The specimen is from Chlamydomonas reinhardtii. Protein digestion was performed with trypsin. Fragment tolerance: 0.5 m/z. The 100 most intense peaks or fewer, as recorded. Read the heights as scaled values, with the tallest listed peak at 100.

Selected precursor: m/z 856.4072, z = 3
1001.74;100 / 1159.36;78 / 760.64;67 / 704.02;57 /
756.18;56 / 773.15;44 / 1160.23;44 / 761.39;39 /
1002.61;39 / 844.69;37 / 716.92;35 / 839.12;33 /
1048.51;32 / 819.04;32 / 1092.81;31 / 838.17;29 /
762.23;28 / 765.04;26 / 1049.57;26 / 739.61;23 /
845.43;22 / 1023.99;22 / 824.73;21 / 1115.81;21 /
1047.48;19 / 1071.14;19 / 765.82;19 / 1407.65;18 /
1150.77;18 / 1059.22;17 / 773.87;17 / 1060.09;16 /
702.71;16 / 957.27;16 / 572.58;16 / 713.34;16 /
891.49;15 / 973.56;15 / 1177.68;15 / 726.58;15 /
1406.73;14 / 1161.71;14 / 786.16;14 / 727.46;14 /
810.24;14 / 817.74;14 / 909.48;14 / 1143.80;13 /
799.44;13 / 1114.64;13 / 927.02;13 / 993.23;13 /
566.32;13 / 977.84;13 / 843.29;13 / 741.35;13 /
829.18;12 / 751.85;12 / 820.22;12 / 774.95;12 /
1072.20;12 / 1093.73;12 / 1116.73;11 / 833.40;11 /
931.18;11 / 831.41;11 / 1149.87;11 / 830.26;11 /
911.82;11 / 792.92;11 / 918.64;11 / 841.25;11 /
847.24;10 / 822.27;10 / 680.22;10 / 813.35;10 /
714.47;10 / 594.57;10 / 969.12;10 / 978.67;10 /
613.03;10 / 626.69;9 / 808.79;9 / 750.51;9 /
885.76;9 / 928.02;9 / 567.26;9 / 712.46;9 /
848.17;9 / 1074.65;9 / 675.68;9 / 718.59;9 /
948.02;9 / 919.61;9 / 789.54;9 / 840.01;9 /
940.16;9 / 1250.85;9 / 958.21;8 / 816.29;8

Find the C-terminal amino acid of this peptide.
Arginine, i.e. R.

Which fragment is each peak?
m/z 566.32: b5
m/z 704.02: y12++
m/z 750.51: b7
m/z 773.15: y22+++
m/z 819.04: y23+++
m/z 909.48: y17++
m/z 1001.74: y19++
m/z 1059.22: y20++
m/z 1115.81: y21++
m/z 1159.36: y22++
m/z 1161.71: b12 or b22++
m/z 1406.73: y12

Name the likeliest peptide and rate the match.
LHSLDPSGLGLAPGYGNPDHYC(cam)AR (prob. 99%)

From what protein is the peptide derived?
Acyl-CoA dehydrogenase (CHLRE_16g675850v5, A0A2K3CVE5), residues 157 to 180.